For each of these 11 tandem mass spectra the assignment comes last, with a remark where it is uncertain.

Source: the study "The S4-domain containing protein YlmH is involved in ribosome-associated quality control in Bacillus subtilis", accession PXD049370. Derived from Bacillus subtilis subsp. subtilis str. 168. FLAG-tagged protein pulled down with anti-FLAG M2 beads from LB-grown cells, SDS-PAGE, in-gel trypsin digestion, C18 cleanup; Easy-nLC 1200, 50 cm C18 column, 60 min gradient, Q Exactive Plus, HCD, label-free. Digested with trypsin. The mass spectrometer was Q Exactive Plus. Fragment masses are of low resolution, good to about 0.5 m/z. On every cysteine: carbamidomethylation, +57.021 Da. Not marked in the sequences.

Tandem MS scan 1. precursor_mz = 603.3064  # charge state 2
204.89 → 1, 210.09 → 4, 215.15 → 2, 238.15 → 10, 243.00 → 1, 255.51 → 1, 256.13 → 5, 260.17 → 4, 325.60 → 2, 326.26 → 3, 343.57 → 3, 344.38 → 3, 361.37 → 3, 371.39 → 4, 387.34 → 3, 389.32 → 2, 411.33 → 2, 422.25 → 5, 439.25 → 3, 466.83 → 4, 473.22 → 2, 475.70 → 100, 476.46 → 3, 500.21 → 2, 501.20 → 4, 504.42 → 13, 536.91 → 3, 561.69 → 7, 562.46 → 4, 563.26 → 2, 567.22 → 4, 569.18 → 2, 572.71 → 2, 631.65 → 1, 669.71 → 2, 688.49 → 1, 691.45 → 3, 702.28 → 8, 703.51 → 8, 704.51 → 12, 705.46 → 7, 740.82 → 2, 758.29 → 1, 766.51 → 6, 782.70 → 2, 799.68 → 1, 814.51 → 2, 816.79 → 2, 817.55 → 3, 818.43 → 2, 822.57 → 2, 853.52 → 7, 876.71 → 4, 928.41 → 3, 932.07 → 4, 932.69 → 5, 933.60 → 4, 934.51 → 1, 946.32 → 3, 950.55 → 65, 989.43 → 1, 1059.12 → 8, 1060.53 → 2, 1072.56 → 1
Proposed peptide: [+27.9949]-NLPSYVDELK (prob. 85%)
Chemical formula: C54H84N12O19; Calculated mass: 1204.5976 Da; Mass error: +0.6 ppm
Marked peaks: 238.15 = b2-H2O, 256.13 = b2, 260.17 = y2, 371.39 = y3-H2O, 389.32 = y3, 422.25 = b4-H2O, 475.70 = y8^2, 504.42 = y4, 702.28 = b6, 766.51 = y6, 817.55 = b7, 818.43 = b7 isotope, 853.52 = y7, 928.41 = b8-H2O, 946.32 = b8, 950.55 = y8

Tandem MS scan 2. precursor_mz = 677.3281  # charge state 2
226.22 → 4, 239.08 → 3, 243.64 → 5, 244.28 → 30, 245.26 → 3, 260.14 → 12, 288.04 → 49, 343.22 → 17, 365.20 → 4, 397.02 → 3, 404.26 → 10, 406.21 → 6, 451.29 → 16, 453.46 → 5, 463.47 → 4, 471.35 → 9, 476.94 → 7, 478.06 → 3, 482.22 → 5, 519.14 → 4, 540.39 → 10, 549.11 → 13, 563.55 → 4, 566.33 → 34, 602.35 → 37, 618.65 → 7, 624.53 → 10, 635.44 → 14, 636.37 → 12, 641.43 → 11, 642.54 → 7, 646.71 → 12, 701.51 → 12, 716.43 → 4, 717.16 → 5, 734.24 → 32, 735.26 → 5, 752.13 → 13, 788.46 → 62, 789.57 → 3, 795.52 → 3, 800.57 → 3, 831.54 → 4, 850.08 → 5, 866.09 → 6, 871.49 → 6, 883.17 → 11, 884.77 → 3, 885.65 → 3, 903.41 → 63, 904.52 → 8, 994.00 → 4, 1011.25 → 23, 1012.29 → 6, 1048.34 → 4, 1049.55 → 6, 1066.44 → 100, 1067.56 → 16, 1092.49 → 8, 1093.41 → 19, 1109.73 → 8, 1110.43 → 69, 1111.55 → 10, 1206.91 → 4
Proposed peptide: [+26.0157]-FNYDSVMQVPK (prob. 80%)
Marked peaks: 226.22 = y2-H2O, 244.28 = y2, 260.14 = a2, 288.04 = b2, 343.22 = y3, 451.29 = b3, 471.35 = y4, 549.11 = b4-NH3, 566.33 = b4, 602.35 = y5, 701.51 = y6, 734.24 = b6-H2O, 752.13 = b6, 788.46 = y7, 789.57 = y7 isotope, 883.17 = b7, 903.41 = y8, 904.52 = y8 isotope, 1011.25 = b8, 1012.29 = b8 isotope, 1048.34 = y9-H2O, 1049.55 = y9-NH3, 1066.44 = y9, 1067.56 = y9 isotope, 1092.49 = b9-H2O, 1093.41 = b9-NH3, 1110.43 = b9, 1111.55 = b9 isotope

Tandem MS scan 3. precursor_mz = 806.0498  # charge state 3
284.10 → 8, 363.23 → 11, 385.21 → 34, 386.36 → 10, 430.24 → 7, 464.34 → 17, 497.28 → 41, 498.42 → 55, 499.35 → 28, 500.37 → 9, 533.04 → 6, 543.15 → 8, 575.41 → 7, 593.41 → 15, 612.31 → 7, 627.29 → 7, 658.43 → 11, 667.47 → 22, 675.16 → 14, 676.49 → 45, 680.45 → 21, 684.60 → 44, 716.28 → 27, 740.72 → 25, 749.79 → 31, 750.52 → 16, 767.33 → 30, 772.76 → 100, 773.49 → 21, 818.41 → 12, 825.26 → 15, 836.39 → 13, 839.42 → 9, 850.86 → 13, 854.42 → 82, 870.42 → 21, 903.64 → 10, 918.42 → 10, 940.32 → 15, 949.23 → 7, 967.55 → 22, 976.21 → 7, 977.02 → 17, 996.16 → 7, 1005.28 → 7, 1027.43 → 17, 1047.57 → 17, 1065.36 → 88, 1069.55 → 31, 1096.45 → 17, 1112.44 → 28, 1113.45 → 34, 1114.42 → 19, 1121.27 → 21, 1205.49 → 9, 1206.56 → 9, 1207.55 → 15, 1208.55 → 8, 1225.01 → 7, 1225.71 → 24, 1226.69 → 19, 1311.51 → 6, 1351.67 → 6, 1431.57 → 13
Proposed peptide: ILYAN[+0.9840]TQLM[+15.9949]PDATISSSETGMR (prob. 80%); ILYANTQ[+0.9840]LM[+15.9949]PDATISSSETGMR (prob. 10%)
Marked peaks under the best match: 363.23 = y3, 464.34 = y4, 575.41 = y5-H2O, 593.41 = y5, 667.47 = y13-H2O^2, 675.16 = b12^2, 676.49 = y13^2, 680.45 = y6, 749.79 = y14^2, 767.33 = y7, 825.26 = b15^2, 836.39 = y8-H2O, 854.42 = y8, 870.42 = y16^2, 903.64 = b17-H2O^2, 918.42 = b8, 967.55 = y9, 977.02 = b18^2, 1005.28 = y19-H2O^2, 1027.43 = b19^2, 1065.36 = b9, 1351.67 = y13

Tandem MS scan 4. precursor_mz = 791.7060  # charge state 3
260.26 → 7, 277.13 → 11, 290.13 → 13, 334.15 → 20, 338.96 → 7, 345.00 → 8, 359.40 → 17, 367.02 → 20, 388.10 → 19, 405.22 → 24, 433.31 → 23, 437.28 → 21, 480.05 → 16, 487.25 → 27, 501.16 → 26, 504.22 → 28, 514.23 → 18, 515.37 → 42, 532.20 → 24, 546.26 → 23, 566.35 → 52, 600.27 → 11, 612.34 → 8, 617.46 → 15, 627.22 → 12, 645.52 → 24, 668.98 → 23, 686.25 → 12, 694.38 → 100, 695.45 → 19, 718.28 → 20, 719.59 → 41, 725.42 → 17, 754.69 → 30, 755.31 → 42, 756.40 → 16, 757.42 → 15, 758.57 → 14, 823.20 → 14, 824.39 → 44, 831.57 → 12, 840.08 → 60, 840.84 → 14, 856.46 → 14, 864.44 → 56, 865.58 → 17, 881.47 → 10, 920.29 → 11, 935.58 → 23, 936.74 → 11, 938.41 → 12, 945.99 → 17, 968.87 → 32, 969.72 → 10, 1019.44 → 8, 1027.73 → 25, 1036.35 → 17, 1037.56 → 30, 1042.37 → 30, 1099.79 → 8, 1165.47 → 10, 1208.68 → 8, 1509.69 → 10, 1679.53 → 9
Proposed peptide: DGFYQ[+0.9840]IVNVQSDAAAVQEFDR (prob. 98%)
Chemical formula: C104H153N27O37; Calculated mass: 2372.0921 Da; Mass error: +1.7 ppm
Marked peaks: 290.13 = y2, 338.96 = y5-H2O^2, 437.28 = y3, 566.35 = y4, 612.34 = b5, 627.22 = b11^2, 668.98 = y12^2, 694.38 = y5, 695.45 = y5 isotope, 718.28 = y13^2, 719.59 = b13^2, 725.42 = b6, 755.31 = b14^2, 824.39 = b7, 831.57 = b16-H2O^2, 864.44 = y7, 865.58 = y7 isotope, 881.47 = y16^2, 935.58 = y8, 936.74 = y8 isotope, 938.41 = b8, 945.99 = y17^2, 968.87 = b18^2, 1027.73 = y18^2, 1037.56 = b9, 1165.47 = b10, 1208.68 = y11, 1509.69 = b14

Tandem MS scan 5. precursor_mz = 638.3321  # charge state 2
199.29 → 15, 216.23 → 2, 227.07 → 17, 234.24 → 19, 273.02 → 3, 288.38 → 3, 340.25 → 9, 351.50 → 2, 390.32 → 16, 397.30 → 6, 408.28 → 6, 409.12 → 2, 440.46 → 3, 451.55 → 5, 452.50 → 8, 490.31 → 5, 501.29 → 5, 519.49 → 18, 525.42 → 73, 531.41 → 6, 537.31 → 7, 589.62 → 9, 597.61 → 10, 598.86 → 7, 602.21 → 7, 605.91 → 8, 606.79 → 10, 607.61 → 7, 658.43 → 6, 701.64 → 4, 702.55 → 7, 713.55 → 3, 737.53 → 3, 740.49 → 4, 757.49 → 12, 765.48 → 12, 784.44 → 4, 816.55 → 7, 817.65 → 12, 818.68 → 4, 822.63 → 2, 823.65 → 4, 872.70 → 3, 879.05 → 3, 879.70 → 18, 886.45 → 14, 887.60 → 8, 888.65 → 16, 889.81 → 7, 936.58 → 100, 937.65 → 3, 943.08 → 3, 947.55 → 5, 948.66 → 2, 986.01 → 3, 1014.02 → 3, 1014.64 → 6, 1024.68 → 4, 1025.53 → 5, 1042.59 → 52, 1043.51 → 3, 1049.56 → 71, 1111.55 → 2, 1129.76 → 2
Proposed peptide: [+26.0157]-SLLGNM[+15.9949]VEGVSK (prob. 80%)
Marked peaks: 199.29 = a2, 216.23 = y2-H2O, 227.07 = b2, 234.24 = y2, 340.25 = b3, 390.32 = y4, 397.30 = b4, 440.46 = y8^2, 501.29 = y5-H2O, 519.49 = y5, 525.42 = y10^2, 658.43 = b6, 740.49 = b7-NH3, 757.49 = b7, 765.48 = y7, 879.70 = y8, 886.45 = b8, 887.60 = b8 isotope, 936.58 = y9, 937.65 = y9 isotope, 1014.64 = a10, 1024.68 = b10-H2O, 1025.53 = b10-NH3, 1042.59 = b10, 1043.51 = b10 isotope, 1049.56 = y10, 1111.55 = b11-H2O, 1129.76 = b11

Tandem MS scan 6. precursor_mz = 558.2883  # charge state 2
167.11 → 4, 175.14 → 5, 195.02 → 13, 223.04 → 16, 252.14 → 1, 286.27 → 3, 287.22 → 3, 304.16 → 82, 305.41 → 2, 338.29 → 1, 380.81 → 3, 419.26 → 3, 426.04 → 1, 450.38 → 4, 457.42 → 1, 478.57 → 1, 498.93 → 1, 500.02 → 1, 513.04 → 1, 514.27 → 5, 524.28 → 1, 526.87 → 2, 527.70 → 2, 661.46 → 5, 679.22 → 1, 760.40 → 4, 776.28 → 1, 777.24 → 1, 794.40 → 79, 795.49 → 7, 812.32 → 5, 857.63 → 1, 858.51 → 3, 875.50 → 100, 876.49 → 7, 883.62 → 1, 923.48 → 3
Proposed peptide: [+42.0106]-VVDVNKDER (prob. 85%)
Chemical formula: C46H78N14O18; Calculated mass: 1114.5619 Da; Mass error: +0.2 ppm
Marked peaks: 175.14 = y1, 223.04 = b2-H2O, 286.27 = y2-H2O, 304.16 = y2, 380.81 = y6^2, 419.26 = y3, 661.46 = y5, 760.40 = y6, 794.40 = b7-H2O, 812.32 = b7, 858.51 = y7-NH3, 875.50 = y7, 876.49 = y7 isotope, 923.48 = b8-H2O

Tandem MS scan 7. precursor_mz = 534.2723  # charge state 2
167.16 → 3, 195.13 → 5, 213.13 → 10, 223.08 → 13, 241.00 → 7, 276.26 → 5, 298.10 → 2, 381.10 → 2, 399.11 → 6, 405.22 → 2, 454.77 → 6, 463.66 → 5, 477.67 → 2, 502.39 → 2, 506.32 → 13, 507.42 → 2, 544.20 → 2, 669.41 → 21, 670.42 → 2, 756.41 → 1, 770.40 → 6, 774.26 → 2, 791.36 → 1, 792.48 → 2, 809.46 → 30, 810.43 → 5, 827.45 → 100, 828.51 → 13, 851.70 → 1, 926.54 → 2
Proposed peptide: [+42.0106]-VVGTYTETR (prob. 85%)
Chemical formula: C46H74N12O17; Calculated mass: 1066.5295 Da; Mass error: +0.5 ppm
Marked peaks: 213.13 = a2, 223.08 = b2-H2O, 276.26 = y2, 405.22 = y3, 454.77 = y8-H2O^2, 463.66 = y8^2, 506.32 = y4, 507.42 = y4 isotope, 544.20 = b5-H2O, 669.41 = y5, 670.42 = y5 isotope, 770.40 = y6, 792.48 = b7, 809.46 = y7-H2O, 827.45 = y7, 828.51 = y7 isotope, 926.54 = y8

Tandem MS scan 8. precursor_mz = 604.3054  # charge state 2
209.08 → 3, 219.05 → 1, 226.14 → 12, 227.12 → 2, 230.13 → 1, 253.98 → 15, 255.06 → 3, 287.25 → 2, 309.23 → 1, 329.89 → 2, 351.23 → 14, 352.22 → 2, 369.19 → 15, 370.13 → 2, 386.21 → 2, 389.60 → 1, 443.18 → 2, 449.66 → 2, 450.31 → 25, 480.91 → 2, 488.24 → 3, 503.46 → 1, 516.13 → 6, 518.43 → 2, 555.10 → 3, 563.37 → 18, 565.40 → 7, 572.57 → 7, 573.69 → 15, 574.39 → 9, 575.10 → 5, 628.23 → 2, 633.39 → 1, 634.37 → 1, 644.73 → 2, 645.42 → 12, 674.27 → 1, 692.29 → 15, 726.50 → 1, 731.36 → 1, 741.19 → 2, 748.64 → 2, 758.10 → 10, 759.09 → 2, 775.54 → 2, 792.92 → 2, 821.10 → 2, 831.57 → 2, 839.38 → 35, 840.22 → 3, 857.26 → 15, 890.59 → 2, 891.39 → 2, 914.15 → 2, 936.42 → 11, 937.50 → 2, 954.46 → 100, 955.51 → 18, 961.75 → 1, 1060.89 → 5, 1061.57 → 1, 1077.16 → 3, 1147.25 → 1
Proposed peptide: [+26.0157]-NIDFEIVGM[+15.9949]K (prob. 80%)
Marked peaks: 226.14 = a2, 253.98 = b2, 351.23 = y3 or b3-H2O, 369.19 = b3, 370.13 = b3 isotope, 450.31 = y4, 488.24 = a4, 516.13 = b4, 563.37 = y5, 628.23 = b5-NH3, 645.42 = b5, 692.29 = y6, 758.10 = b6, 759.09 = b6 isotope, 839.38 = y7, 840.22 = y7 isotope, 857.26 = b7, 936.42 = y8-H2O, 954.46 = y8, 955.51 = y8 isotope

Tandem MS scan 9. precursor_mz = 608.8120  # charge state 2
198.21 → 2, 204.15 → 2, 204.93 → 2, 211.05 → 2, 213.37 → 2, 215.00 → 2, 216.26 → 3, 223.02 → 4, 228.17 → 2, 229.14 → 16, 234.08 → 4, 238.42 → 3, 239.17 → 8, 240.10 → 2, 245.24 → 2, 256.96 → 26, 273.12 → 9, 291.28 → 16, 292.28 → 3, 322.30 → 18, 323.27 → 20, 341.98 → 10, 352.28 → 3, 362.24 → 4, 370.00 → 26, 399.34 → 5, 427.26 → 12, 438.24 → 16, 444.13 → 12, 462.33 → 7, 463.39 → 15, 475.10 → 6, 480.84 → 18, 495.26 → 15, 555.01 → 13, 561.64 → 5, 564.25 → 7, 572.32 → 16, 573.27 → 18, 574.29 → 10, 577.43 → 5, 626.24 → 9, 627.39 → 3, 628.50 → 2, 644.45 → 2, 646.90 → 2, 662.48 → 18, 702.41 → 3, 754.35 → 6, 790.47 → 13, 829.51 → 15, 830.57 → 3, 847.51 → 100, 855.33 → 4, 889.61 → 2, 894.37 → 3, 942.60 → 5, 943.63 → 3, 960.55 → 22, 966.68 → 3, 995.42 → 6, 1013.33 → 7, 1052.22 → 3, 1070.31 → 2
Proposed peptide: [+42.0106]-DVIGQAQTGTGK (prob. 85%)
Chemical formula: C50H85N15O20; Calculated mass: 1215.6095 Da; Mass error: -0.1 ppm
Marked peaks: 204.15 = y2, 229.14 = a2, 239.17 = b2-H2O, 256.96 = b2, 352.28 = b3-H2O, 362.24 = y4, 370.00 = b3, 399.34 = a4, 427.26 = b4, 463.39 = y5, 480.84 = y10^2, 573.27 = y6-H2O, 626.24 = b6, 627.39 = b6 isotope, 644.45 = y7-H2O, 662.48 = y7, 754.35 = b7, 790.47 = y8, 829.51 = y9-H2O, 847.51 = y9, 855.33 = b8, 894.37 = b9-H2O, 942.60 = y10-H2O, 960.55 = y10, 995.42 = b10-H2O, 1013.33 = b10

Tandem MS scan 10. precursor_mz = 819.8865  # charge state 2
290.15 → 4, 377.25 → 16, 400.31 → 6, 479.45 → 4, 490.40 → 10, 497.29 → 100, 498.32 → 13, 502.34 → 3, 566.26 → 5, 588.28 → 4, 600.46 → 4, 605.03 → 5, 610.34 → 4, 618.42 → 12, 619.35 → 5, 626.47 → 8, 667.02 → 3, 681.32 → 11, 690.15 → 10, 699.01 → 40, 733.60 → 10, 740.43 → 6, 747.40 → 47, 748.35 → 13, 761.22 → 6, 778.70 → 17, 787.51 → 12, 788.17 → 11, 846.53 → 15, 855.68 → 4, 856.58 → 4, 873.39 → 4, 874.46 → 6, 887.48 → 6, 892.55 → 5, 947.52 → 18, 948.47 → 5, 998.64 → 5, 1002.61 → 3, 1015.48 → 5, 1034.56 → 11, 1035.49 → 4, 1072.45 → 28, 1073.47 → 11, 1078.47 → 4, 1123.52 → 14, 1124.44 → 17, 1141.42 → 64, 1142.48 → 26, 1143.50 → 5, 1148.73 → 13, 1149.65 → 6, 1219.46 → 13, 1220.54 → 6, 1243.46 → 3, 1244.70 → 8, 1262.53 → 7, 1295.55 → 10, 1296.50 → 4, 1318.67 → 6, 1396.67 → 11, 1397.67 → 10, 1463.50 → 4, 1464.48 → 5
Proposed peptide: LQ[+0.9840]TM[+15.9949]NSTVEQLSDR (prob. 90%)
Chemical formula: C65H111N19O28S; Calculated mass: 1637.7567 Da; Mass error: +1.1 ppm
Marked peaks: 290.15 = y2, 377.25 = y3, 490.40 = y4, 588.28 = b5-NH3, 600.46 = y5-H2O, 618.42 = y5, 619.35 = y5 isotope, 699.01 = y12^2, 747.40 = y6, 748.35 = y6 isotope, 846.53 = y7, 874.46 = b8-H2O, 892.55 = b8, 947.52 = y8, 948.47 = y8 isotope, 1034.56 = y9, 1035.49 = y9 isotope, 1148.73 = y10, 1244.70 = b11-H2O, 1262.53 = b11, 1295.55 = y11, 1296.50 = y11 isotope, 1396.67 = y12, 1397.67 = y12 isotope

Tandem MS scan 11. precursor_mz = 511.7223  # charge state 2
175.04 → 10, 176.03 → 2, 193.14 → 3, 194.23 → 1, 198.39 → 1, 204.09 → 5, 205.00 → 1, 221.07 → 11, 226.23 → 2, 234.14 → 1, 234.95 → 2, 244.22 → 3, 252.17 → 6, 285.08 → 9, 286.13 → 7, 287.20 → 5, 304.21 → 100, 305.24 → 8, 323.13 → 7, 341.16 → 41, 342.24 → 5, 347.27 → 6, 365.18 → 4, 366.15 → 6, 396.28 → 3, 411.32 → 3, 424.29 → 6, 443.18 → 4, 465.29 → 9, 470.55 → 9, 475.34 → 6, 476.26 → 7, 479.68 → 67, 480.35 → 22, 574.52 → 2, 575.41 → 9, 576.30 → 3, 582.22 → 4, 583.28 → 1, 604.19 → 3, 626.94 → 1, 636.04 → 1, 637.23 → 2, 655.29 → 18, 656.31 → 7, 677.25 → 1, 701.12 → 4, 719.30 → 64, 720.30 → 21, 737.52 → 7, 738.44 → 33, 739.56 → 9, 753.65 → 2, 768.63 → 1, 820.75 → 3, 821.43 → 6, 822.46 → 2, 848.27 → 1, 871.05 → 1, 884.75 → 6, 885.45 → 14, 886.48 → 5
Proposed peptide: HM[+15.9949]YGVN[+0.9840]ER (prob. 99%)
Chemical formula: C42H63N13O15S; Calculated mass: 1021.4287 Da; Mass error: +1.3 ppm
Marked peaks: 175.04 = y1, 285.08 = b2, 304.21 = y2, 575.41 = y5, 604.19 = b5, 719.30 = b6, 720.30 = b6 isotope, 738.44 = y6, 739.56 = y6 isotope, 885.45 = y7, 886.48 = y7 isotope